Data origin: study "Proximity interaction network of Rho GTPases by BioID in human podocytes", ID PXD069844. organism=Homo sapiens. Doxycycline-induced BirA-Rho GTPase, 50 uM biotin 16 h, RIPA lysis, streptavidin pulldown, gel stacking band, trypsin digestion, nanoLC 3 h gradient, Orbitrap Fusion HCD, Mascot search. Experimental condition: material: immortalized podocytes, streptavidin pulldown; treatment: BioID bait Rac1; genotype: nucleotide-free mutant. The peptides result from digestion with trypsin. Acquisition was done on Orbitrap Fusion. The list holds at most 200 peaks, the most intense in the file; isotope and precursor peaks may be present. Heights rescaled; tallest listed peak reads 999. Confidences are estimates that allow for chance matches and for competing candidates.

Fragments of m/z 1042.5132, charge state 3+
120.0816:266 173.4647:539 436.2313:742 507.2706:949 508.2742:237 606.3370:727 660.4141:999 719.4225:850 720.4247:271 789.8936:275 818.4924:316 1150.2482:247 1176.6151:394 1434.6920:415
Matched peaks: 436.2313 = y4; 507.2706 = y5; 606.3370 = y6; 719.4225 = y7; 818.4924 = y8; 1176.6151 = y11; 1434.6920 = y13; 660.4141 = b6; 789.8936 = b14++; 120.0816 = F immonium; 508.2742 = y5 isotope; 720.4247 = y7 isotope
Assignment: KITAFVPNDGC(cm)LNFIEENDEVLVAGFGR
Confidence: 0.90
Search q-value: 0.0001; Species: Homo sapiens; Order not shown by the fragments: K1-V6, P7-F14, N18-E20, G25-R28